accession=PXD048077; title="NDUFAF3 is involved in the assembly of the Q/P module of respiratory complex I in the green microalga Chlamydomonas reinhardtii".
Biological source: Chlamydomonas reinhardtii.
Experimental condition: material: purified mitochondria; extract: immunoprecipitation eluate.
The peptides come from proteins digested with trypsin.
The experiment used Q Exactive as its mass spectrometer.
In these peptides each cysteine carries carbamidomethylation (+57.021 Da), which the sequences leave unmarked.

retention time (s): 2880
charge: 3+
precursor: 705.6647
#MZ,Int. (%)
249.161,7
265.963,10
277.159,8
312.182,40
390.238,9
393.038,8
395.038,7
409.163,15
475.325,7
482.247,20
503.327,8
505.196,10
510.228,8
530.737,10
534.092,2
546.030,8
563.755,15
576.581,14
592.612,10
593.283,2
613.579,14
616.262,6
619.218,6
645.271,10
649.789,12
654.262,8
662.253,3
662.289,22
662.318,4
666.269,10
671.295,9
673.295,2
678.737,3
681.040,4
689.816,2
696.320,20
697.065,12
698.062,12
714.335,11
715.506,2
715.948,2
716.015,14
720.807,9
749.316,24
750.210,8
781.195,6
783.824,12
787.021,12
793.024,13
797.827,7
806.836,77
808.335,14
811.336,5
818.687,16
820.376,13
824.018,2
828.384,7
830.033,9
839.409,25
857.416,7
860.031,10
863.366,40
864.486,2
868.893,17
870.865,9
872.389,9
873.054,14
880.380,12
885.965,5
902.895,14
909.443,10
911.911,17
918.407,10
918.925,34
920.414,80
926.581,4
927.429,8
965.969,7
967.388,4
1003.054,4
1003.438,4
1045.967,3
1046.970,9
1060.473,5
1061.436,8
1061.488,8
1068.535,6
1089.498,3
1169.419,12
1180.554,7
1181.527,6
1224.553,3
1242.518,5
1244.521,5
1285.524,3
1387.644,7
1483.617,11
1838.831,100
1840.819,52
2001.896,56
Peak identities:
249.161 a2
277.159 b2
312.182 y2
390.238 b3
503.327 b4
530.737 y9++
696.320 y6-H2O
714.335 y6
720.807 y12++
749.316 y13++
797.827 y14-H2O++
806.836 y14++
811.336 y7-NH3
828.384 y7
863.366 y15++
909.443 b8-NH3
1060.473 y9
1838.831 y16
2001.896 y17
Best candidate: LYLLN(+0.98)GNHETMNVMGDHR
P(correct): 99%
Close rivals: n/a
Molecular formula: C89H139N27O29S2
Calculated mass: 2113.9673 Da
Explained intensity: 35%
Backbone bonds with an ion: 10 of 17
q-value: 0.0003
Protein match: Calcineurin-like phosphoesterase domain-containing protein (CHLRE_17g718800v5, A0A2K3CQ45)
Organism: Chlamydomonas reinhardtii